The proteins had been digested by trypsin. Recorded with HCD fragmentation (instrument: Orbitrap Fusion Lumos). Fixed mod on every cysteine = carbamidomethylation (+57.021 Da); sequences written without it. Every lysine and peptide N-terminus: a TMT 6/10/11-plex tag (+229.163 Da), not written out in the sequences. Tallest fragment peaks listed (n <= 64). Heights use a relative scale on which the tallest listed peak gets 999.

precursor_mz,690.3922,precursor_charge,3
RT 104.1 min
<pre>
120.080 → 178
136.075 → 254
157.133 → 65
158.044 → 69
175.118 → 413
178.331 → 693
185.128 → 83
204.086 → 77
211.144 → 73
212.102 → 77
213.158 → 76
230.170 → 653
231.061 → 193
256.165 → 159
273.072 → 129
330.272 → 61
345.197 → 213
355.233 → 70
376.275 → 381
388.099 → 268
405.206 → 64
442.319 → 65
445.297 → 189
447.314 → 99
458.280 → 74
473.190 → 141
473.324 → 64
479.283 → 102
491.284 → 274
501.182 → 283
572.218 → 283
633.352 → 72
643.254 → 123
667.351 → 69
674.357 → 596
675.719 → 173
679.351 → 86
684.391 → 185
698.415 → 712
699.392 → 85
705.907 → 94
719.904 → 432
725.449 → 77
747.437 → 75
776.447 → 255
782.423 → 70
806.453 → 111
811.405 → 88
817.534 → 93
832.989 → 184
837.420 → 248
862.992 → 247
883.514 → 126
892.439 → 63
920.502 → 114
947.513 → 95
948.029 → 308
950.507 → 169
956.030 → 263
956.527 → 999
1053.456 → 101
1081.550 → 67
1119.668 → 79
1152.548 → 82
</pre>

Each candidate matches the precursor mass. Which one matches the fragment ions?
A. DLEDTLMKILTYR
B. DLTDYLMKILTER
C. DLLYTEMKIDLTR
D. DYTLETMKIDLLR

Final answer: B, DLTDYLMKILTER.

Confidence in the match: confident
Assignments:
Y immonium 136.075
y1 175.118
tag ion 230.170
b1 345.197
y3 405.206
b2 458.280
b4 674.357
parent-H2O³⁺ 684.391
y9²⁺ 698.415
b8²⁺ 719.904
b9²⁺ 776.447
y11²⁺ 806.453
b10²⁺ 832.989
b5 837.420
y12²⁺ 862.992
b11²⁺ 883.514
b12²⁺ 948.029
b6 950.507
b7 1081.550
y7 1119.668